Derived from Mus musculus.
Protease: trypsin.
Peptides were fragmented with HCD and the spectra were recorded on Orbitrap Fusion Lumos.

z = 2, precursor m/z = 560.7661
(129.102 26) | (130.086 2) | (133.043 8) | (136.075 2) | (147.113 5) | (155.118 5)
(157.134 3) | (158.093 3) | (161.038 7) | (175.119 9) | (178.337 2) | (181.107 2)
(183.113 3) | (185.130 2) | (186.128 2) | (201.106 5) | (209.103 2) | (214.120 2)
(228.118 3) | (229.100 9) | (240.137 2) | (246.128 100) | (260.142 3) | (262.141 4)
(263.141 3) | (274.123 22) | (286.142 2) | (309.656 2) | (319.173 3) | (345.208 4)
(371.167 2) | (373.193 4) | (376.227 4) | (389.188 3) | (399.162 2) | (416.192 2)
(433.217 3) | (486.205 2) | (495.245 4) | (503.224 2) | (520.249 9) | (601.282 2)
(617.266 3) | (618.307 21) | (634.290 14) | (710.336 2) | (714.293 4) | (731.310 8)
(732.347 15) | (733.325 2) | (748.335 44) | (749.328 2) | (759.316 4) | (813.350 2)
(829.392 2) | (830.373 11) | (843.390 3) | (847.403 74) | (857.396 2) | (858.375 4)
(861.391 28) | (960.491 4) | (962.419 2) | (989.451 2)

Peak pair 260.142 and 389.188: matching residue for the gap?
Observed 129.046, residue mass 129.043, matched to glutamate (E).

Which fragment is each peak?
175.12 is y1; 618.31 is y5; 309.66 is y5^2; 732.35 is y6; 861.39 is y7; 495.25 is y8^2; 260.14 is b2; 389.19 is b3; 503.22 is b4; 731.31 is b6; 158.09 is y1-NH3; 601.28 is y5-NH3; 843.39 is y7-H2O; 486.21 is b4-NH3; 714.29 is b6-NH3

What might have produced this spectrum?
MKENPMTNR 99%

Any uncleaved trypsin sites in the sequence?
Missed cleavages: 1; C-terminal to K2.

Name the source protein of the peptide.
Sulfotransferase 1C2 (Sult1c2, Q9D939), residues 233 to 241.

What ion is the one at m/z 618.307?
m/z 618.307 is y5: the last 5 residues (PMTNR), charge 1+.